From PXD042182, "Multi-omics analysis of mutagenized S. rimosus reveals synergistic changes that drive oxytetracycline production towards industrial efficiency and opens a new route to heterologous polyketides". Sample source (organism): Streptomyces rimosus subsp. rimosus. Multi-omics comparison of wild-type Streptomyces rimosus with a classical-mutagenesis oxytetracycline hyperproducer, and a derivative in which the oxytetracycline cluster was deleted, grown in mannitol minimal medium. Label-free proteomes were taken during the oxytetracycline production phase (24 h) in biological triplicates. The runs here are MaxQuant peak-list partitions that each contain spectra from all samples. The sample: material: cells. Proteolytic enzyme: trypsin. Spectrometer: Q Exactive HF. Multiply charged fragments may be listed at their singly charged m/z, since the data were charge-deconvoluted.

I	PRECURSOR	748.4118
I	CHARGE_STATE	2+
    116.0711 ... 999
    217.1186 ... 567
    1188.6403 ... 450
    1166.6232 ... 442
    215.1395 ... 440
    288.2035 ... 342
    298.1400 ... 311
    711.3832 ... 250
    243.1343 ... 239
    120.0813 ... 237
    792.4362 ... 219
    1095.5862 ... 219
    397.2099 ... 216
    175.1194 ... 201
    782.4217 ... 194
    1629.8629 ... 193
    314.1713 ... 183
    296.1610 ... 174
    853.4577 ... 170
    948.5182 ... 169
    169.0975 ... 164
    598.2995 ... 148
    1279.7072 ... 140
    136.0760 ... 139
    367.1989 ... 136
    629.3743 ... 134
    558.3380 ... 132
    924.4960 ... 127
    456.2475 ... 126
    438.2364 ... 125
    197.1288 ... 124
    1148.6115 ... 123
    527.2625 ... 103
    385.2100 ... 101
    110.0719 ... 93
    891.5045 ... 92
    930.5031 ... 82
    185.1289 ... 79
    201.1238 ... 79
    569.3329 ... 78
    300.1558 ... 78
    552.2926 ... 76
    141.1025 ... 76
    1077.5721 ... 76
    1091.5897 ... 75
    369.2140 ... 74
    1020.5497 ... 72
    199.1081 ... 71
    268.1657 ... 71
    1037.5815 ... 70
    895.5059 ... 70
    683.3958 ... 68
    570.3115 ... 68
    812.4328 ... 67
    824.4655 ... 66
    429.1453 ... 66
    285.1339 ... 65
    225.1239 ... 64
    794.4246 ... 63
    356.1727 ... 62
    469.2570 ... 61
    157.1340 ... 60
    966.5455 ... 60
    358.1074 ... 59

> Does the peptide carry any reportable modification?
None.

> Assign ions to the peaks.
116.0711 y1, 217.1186 y2, 1166.6232 b11, 215.1395 a2, 243.1343 b2, 120.0813 immonium F, 1095.5862 b10, 314.1713 b3, 296.1610 b3-H2O, 948.5182 b9, 1279.7072 b12, 367.1989 b4-H2O, 456.2475 b5, 438.2364 b5-H2O, 1148.6115 b11-H2O, 527.2625 internal LEHF, 385.2100 b4, 110.0719 immonium H, 930.5031 b9-H2O, 185.1289 internal LA, 569.3329 b6, 1077.5721 b10-H2O, 199.1081 y2-H2O, 285.1339 internal HF, 225.1239 b2-H2O, 356.1727 internal HFA, 469.2570 internal HFAI, 157.1340 internal LA-CO

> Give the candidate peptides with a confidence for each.
ELAAAILEHFAITP, 99%

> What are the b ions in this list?
b2, b3, b4, b5, b6, b9, b10, b11 and b12.

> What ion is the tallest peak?
m/z 116.0711, ion y1, the last residue (P), charge 1+.

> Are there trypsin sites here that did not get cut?
Zero.